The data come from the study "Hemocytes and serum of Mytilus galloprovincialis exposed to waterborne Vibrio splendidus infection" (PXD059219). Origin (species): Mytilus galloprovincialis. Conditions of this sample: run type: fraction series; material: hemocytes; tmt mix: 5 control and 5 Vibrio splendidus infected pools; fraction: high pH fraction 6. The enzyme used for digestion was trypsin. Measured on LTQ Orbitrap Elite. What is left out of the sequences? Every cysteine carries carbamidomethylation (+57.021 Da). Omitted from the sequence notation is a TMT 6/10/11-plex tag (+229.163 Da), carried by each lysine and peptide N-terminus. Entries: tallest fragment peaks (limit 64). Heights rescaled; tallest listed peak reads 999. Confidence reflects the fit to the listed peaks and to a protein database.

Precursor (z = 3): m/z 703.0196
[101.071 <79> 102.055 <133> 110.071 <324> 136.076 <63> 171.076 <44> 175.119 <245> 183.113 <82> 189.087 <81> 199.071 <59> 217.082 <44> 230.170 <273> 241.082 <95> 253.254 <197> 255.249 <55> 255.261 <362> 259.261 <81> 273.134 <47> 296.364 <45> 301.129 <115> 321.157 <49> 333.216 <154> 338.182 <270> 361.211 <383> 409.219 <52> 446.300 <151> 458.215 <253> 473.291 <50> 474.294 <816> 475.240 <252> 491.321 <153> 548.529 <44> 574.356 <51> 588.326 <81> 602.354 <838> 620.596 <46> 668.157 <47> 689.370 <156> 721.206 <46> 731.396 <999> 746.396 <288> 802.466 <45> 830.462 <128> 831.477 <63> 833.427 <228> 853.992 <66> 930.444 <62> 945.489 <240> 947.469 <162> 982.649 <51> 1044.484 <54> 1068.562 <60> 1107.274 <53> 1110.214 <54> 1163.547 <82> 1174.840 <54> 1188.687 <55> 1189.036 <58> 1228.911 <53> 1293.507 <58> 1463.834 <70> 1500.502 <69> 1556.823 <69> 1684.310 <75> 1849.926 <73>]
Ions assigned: 175.12: y1 | 338.18: y2 | 475.24: y3 | 588.33: y4 | 689.37: y5 | 746.40: y6 | 833.43: y7 | 947.47: y8 | 361.21: b1 | 474.29: b2 | 602.35: b3 | 731.40: b4 | 830.46: b5 | 945.49: b6 | 321.16: y2-NH3 | 458.22: y3-NH3 | 930.44: y8-NH3 | 1044.48: y9-NH3 | 333.22: a1 | 446.30: a2 | 574.36: a3 | 802.47: a5 | 189.09: internal DT-CO | 199.07: internal DT-H2O | 217.08: internal DT | 273.13: internal HY-CO | 301.13: internal HY | 409.22: internal GTIH | 101.07: Imm-Q | 102.06: Imm-E | 110.07: Imm-H | 136.08: Imm-Y | 230.17: intact tag
Proposed peptides:
* MIQEVDTNNSGTIHYR | 0.99
Modifications: only the fixed ones
Formula: C86[13C]4H144N25[15N]O30S
Calculated mass: 2106.0367 Da
Mass error: +0.1 ppm
Intensity explained: 75%
Cleavages seen: 14 of 15
Source protein: Allograft inflammatory factor 1 (MGAL_10B047657, A0A8B6C981)
Position in protein: 95-110
Neutral mass: 2106.037 Da
Order taken from the database: T7-N8